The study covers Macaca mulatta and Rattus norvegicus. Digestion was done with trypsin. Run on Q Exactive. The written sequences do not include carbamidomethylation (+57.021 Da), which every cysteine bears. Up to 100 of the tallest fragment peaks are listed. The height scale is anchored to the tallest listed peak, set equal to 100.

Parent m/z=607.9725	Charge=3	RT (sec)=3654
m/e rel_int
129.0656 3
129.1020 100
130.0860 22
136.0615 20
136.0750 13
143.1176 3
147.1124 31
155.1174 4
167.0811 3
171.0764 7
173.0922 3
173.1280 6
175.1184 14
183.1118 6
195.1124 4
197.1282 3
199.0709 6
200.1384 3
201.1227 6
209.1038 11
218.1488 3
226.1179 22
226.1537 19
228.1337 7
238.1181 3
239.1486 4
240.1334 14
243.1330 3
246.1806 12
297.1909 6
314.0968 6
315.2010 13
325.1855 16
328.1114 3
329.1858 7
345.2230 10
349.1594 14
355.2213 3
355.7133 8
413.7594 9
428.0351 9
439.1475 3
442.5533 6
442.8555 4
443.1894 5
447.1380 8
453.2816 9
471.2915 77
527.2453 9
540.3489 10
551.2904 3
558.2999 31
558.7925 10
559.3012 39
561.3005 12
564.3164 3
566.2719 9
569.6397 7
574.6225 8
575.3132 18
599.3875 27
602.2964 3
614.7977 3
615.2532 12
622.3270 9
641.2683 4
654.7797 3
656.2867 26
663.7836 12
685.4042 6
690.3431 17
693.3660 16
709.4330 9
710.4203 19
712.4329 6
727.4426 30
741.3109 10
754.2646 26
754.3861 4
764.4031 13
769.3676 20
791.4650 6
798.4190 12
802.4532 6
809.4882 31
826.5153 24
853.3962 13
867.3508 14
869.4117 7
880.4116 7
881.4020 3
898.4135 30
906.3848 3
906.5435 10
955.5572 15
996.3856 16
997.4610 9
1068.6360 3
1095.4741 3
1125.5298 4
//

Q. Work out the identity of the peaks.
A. {"y1-H2O": 129.1020, "y4": 471.2915, "y1": 147.1124, "y7-NH3": 809.4882, "b8-H3PO4": 898.4135, "y6": 727.4426, "y5": 599.3875, "b6-H3PO4": 656.2867, "b6": 754.2646, "y7": 826.5153, "int PQ": 226.1179, "y1-NH3": 130.0860, "b7-H3PO4": 769.3676, "int KP": 226.1537, "y6-NH3": 710.4203, "prec-H3PO4+++": 575.3132, "int PQV": 325.1855, "b8": 996.3856, "y8": 955.5572, "b7": 867.3508, "y14-H3PO4++": 798.4190, "y2": 246.1806, "y7++": 413.7594, "y4-H2O": 453.2816, "b5-H3PO4": 527.2453, "y6-NH3++": 355.7133, "b3": 329.1858, "int VQ": 228.1337, "b2-NH3": 183.1118, "b10-H3PO4": 1125.5298, "y9": 1068.6360, "b2": 200.1384, "b9": 1095.4741, "prec-NH3+++": 602.2964, "int EL": 243.1330}

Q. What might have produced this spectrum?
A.
* KAES[+79.9663]EELEVQKPQVK (confident, 99%)

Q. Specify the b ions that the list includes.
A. b2, b3, b6, b7, b8 and b9.

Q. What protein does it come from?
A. SRC kinase signaling inhibitor 1 (SRCIN1, F7AKD9, Macaca mulatta), residues 1130 to 1144 (not unique: other genes encoding it, 1).

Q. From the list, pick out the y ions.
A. y1, y2, y4, y5, y6, y7, y8 and y9.